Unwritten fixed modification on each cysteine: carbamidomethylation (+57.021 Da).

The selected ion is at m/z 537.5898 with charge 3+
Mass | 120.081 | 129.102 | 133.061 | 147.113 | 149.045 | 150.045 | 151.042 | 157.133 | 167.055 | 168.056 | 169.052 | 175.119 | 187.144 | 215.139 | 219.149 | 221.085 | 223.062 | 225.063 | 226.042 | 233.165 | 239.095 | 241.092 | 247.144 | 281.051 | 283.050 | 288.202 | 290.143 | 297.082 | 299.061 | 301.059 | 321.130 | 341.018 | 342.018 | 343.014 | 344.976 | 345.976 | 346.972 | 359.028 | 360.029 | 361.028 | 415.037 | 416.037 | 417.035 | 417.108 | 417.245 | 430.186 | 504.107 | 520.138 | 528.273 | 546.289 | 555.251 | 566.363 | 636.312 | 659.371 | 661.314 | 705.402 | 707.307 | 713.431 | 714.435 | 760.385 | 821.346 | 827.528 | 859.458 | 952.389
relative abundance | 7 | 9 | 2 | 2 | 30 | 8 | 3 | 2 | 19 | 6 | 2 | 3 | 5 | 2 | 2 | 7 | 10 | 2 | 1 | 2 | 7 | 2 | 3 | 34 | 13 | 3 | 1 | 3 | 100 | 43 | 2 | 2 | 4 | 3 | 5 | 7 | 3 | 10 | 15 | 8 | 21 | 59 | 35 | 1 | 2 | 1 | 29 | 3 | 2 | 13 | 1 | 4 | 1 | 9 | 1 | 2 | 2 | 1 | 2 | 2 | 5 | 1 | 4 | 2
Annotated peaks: y1 (175.119), y2 (288.202), y3 (417.245), y4-H2O (528.273), y4 (546.289), y5 (659.371), b8 (707.307), b9 (821.346), b10 (952.389)
Top hit: ASAHGGPENMIEELR, good
Mods: none
Calculated mass: 1609.7519 Da
Precursor mass error: -2.7 ppm
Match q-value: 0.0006
Observed mass: 1609.748 Da
Order not shown by the fragments: A1-E8

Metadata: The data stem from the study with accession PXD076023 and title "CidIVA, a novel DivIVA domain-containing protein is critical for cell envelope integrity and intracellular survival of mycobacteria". Sample details: organism: Mycobacterium smegmatis; material: cell lysate immunoprecipitate; treatment: anti-FLAG pull-down; time: 12 h growth. Enzyme used for proteolysis: trypsin. Acquisition: HCD on orbitrap.